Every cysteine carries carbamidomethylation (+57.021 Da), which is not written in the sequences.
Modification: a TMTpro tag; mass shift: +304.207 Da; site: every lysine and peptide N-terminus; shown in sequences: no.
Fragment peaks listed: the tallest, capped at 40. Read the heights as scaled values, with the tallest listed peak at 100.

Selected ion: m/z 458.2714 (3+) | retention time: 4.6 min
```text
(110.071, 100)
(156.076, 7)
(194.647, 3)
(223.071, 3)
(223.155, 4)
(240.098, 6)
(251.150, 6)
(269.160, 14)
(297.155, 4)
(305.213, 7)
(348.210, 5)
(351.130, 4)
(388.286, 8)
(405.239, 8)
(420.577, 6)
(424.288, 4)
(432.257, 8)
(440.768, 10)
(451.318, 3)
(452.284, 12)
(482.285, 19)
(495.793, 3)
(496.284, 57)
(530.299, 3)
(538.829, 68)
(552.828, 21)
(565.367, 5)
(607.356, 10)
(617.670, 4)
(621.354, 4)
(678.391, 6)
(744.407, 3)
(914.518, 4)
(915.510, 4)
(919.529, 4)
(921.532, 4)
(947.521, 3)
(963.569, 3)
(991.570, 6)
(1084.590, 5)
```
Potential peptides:
1) FSRPAQLHI - 99%
Modified residues: only the fixed ones | Formula: C57[13C]7H102N16[15N]2O15 | Bonds covered: 6 of 8 | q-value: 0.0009 | Protein match: Ubiquitin-like modifier-activating enzyme 1 (UBA1, P22314) | Location: 323-331 | Peptide ends: one end was not made by the enzyme
Marked peaks: 110.071 [immonium H], 251.150 [y2-18], 269.160 [y2], 297.155 [int PAQ], 305.213 [cleaved tag], 348.210 [b3^2], 424.288 [a1], 432.257 [b5^2], 452.284 [b1], 496.284 [b6^2], 552.828 [b7^2], 621.354 [b8^2], 678.391 [y6], 921.532 [y8], 963.569 [a6], 991.570 [b6]

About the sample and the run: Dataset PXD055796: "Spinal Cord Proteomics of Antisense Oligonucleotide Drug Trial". Sample source (organism): Homo sapiens. Enzymatic digestion was performed using trypsin. Instrument: Orbitrap Astral (fragmentation by HCD).